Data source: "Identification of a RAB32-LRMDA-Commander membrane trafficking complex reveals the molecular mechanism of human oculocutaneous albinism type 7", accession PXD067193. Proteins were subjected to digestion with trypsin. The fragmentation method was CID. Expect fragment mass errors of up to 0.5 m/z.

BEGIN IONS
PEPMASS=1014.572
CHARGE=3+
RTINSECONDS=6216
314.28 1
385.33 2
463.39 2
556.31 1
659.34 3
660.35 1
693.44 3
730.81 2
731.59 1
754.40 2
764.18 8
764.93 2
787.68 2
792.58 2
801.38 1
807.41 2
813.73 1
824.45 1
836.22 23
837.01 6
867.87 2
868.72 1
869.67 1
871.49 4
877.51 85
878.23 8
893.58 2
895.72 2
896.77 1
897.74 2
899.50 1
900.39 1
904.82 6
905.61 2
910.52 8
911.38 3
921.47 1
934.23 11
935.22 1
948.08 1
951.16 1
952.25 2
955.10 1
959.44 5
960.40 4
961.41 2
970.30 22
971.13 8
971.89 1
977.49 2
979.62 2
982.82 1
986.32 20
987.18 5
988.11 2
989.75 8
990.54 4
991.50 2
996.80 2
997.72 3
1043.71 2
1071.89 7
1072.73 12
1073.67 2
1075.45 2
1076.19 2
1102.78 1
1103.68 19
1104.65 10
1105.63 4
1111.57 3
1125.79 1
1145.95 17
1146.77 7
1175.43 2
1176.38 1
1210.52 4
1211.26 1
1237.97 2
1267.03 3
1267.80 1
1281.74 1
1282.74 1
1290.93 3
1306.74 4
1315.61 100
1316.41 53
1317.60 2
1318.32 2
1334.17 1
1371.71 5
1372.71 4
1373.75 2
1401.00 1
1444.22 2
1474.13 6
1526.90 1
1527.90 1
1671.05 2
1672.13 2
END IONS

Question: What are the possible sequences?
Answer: {"LEAVPLEFGDYHPLK(+229.16)PITVTESK(+229.16)": "near certain"}

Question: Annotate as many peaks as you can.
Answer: 693.44 [y4], 836.22 [y11^2], 877.51 [y19^3], 893.58 [y6], 895.72 [y12-18^2], 904.82 [y12^2], 910.52 [y20^3], 934.23 [y21^3], 970.30 [b15^2], 986.32 [y13^2], 1075.45 [b17^2], 1103.68 [y8], 1104.65 [y8+i], 1145.95 [y16^2], 1210.52 [y17^2], 1267.03 [y18^2], 1315.61 [y19^2], 1371.71 [b12], 1372.71 [b12+i]

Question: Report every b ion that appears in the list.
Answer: b12, b15 and b17.

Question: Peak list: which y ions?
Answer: y4, y6, y8, y11, y12, y13, y16, y17, y18, y19, y20 and y21.

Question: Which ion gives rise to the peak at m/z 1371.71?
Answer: The m/z 1371.71 peak is b12, meaning the first 12 residues (LEAVPLEFGDYH), charge 1+.

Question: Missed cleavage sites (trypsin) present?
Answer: No, none.